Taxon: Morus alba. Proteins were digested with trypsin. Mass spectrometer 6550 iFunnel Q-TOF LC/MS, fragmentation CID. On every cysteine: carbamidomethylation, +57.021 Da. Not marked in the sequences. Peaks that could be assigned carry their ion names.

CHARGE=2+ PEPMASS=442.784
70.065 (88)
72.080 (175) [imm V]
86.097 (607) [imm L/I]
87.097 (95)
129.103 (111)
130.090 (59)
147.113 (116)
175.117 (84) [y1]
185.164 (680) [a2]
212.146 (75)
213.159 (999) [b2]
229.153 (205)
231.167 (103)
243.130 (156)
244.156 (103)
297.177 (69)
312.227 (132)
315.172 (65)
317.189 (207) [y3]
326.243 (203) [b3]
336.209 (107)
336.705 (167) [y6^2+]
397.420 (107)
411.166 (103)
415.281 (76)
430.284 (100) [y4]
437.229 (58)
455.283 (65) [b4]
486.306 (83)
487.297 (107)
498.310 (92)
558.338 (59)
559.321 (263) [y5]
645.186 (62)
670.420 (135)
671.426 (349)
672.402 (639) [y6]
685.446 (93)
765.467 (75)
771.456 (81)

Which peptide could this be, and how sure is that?
#1 IVLELAAR (very high, 99%)

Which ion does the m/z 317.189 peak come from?
Ion y3 is the peak at m/z 317.189: the last 3 residues (AAR), charge 1+.

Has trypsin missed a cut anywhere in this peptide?
Missed cleavages: none.

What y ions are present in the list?
y1, y3, y4, y5 and y6.

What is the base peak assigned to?
The peak at m/z 213.159 belongs to b2, i.e. the first 2 residues (IV), charge 1+.